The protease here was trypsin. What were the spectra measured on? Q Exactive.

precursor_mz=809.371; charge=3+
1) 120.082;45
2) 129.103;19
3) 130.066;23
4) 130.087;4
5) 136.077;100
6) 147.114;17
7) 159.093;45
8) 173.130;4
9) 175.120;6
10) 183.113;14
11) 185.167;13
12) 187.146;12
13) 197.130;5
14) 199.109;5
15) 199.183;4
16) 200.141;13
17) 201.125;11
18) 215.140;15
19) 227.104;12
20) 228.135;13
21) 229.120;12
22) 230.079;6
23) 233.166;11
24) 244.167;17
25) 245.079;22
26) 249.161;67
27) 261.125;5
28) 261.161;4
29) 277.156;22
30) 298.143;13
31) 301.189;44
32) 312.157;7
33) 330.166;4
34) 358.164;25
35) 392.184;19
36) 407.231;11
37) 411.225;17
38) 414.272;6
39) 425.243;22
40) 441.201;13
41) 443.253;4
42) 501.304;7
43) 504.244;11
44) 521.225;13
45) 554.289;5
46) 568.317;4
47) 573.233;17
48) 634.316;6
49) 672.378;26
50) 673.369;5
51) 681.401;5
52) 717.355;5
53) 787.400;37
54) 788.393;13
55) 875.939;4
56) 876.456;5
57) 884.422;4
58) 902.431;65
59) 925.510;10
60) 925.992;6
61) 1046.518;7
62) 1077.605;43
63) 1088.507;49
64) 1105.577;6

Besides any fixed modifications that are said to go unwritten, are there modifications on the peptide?
Yes, list oxidation on M11.

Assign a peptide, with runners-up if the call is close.
YLDELTLNDNM[Oxidation]WDDGNSLGPK, probability 0.99

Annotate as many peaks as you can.
y1-H2O (129.103) | y1-NH3 (130.087) | immonium Y (136.077) | y1 (147.114) | immonium W (159.093) | internal SL-CO (173.130) | internal SL-H2O (183.113) | internal LT-CO (187.146) | internal LT-H2O (197.130) | internal LN-CO (200.141) | internal SL (201.125) | internal LT (215.140) | internal LN (228.135) | internal LD (229.120) | internal ND (230.079) | y2 (244.167) | internal DE (245.079) | a2 (249.161) | b2 (277.156) | y3 (301.189) | internal LDE (358.164) | b3 (392.184) | y4 (414.272) | y5 (501.304) | b4 (521.225) | b5 (634.316) | y7 (672.378) | b6-H2O (717.355) | y8 (787.400) | y9-H2O (884.422) | y9 (902.431) | y10 (1088.507)

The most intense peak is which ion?
m/z 136.077, ion immonium Y, the immonium ion of tyrosine.

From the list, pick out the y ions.
y1, y2, y3, y4, y5, y7, y8, y9 and y10.

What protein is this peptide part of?
Proteasome subunit beta type-4 (PBG1, Q7DLR9), residues 89 to 109; number of other genes with the same peptide: 1.